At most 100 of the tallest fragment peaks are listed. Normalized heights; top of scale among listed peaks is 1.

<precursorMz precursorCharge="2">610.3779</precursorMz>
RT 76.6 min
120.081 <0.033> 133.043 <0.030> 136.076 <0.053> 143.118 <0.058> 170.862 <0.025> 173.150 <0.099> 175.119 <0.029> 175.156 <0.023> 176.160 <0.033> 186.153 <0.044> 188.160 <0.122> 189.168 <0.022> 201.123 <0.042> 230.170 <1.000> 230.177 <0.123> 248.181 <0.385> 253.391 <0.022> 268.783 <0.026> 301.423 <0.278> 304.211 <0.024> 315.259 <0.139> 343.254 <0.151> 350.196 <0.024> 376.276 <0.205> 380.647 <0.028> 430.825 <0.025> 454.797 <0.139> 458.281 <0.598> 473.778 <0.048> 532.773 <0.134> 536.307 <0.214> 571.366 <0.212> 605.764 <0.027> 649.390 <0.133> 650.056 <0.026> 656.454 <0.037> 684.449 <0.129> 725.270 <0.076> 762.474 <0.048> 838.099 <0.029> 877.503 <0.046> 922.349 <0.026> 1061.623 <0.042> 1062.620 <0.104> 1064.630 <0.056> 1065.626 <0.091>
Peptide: (tmt)-LN(deam)IMAAK(tmt)
Certainty: 0.95
Close rivals: -
Theoretical neutral mass: 1218.7412 Da; Mass error: +0.1 ppm; Share of listed intensity explained: 48%; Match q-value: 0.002; Protein's organism: Mus musculus; Measured neutral mass: 1218.741 Da; Order not fixed by the main ion series: M4-A6
What each peak is: {"intact tag": 230.170, "a1": 315.259, "b1": 343.254, "y1": 376.276, "b2": 458.281, "b3": 571.366, "y4": 649.390, "y5": 762.474, "y6": 877.503}

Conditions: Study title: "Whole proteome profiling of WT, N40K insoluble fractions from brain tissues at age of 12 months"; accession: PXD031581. The sample was taken from Mus musculus. Enzyme: trypsin. Run on Q Exactive HF, fragmented with HCD.